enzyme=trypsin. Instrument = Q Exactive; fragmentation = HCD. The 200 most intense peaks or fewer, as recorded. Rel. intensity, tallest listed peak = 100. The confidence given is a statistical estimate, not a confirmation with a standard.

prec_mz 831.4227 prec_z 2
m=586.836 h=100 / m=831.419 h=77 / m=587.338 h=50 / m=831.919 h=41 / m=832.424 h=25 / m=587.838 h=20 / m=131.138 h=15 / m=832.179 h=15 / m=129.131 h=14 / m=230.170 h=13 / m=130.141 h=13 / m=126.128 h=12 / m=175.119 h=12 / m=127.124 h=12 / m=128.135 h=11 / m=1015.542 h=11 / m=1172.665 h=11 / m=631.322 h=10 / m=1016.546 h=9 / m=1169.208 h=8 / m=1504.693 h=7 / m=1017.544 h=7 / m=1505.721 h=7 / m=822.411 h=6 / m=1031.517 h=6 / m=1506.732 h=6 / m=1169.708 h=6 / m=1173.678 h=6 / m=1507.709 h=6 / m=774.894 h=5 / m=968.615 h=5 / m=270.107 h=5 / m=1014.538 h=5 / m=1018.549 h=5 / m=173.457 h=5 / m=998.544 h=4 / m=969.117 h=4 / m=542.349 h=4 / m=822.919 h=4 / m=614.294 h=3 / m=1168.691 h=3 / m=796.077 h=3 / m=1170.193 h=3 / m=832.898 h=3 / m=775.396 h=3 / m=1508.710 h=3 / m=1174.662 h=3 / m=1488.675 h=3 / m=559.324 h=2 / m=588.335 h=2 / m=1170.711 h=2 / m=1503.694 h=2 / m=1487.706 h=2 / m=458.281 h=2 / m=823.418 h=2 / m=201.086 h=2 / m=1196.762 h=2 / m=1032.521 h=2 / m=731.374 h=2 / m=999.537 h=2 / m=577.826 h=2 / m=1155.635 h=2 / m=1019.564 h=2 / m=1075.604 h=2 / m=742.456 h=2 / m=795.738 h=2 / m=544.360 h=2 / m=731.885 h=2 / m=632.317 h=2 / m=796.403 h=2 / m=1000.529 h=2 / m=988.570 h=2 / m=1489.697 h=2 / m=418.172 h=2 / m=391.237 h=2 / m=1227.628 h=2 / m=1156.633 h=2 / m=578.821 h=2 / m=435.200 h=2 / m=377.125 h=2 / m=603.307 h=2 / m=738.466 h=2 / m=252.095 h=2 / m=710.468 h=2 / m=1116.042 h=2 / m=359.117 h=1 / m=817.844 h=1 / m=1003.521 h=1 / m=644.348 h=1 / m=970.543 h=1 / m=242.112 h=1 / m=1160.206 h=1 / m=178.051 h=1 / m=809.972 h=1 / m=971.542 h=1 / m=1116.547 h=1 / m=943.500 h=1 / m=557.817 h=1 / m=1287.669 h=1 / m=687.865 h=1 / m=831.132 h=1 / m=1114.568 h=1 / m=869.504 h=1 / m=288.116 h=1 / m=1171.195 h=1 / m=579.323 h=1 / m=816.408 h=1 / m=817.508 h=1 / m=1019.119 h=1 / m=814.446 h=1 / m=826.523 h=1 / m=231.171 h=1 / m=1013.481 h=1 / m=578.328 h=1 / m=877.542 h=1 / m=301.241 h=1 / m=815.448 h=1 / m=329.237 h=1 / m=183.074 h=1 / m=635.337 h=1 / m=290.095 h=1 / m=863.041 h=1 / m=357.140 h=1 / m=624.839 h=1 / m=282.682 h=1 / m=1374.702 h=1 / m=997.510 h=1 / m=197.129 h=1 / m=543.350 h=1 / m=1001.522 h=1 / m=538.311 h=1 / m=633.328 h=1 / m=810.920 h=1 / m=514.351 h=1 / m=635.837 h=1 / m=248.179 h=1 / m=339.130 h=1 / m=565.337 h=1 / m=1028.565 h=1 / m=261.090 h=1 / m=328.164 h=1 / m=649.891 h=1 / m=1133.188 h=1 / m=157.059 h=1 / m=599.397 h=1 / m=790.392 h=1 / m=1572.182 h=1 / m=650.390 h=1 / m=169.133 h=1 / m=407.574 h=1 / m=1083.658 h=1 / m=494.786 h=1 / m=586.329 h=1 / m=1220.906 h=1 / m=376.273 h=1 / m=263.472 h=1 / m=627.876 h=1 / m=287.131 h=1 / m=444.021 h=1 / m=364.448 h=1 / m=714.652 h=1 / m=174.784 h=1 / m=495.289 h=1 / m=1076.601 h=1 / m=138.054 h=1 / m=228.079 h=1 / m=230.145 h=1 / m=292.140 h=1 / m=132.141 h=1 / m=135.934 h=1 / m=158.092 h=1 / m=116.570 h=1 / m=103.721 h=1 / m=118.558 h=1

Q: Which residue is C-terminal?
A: Arginine, i.e. R.

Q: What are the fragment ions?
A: 586.836 y8²⁺, 831.419 precursor²⁺, 587.338 y8²⁺ M+1, 831.919 precursor²⁺ M+1, 832.424 precursor²⁺ M+2, 587.838 y8²⁺ M+2, 131.138 tag reporter, 129.131 tag reporter, 230.170 intact tag, 130.141 tag reporter, 126.128 tag reporter, 175.119 y1, 127.124 tag reporter, 128.135 tag reporter, 1172.665 y8, 631.322 y5, 822.411 precursor-H2O²⁺, 1031.517 b8, 1173.678 y8 M+1, 774.894 y12²⁺, 270.107 b3-H2O, 542.349 int(PSK[TMT6plex]), 822.919 precursor-H2O²⁺ M+1, 614.294 y5-NH3, 775.396 y12²⁺ M+1, 588.335 y8²⁺ M+3, 1487.706 b12, 823.418 precursor-H2O²⁺ M+2, 201.086 b2, 1032.521 b8 M+1, 731.374 y11²⁺, 577.826 y8-H2O²⁺, 1155.635 y8-NH3, 1075.604 y7, 988.570 y6, 418.172 y3-NH3, 1227.628 b10, 1156.633 y8-NH3 M+1, 435.200 y3, 377.125 int(SSSD), 738.466 int(PSK[TMT6plex]PV), 1003.521 a8, 644.348 y9²⁺, 1287.669 y9, 687.865 y10²⁺, 869.504 int(PSK[TMT6plex]PVM), 288.116 b3, 231.171 intact tag M+1, 578.328 y8-H2O²⁺ M+1, 183.074 b2-H2O, 635.337 y9-H2O²⁺, 290.095 int(SSD), 357.140 b4-H2O, 1374.702 y10, 197.129 int(PV), 543.350 int(PSK[TMT6plex]) M+1, 538.311 y7²⁺, 635.837 y9-H2O²⁺ M+1, 261.090 int(ME), 169.133 int(PV-CO), 494.786 y6²⁺, 287.131 y2-NH3, 495.289 y6²⁺ M+1, 1076.601 y7 M+1, 132.141 tag reporter M+1, 158.092 y1-NH3

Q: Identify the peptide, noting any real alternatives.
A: [Acetyl]-ASSSDPSK[TMT6plex]PVMER - almost certain

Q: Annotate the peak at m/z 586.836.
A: m/z 586.836 represents y8²⁺, namely the last 8 residues (PSKPVMER), charge 2+.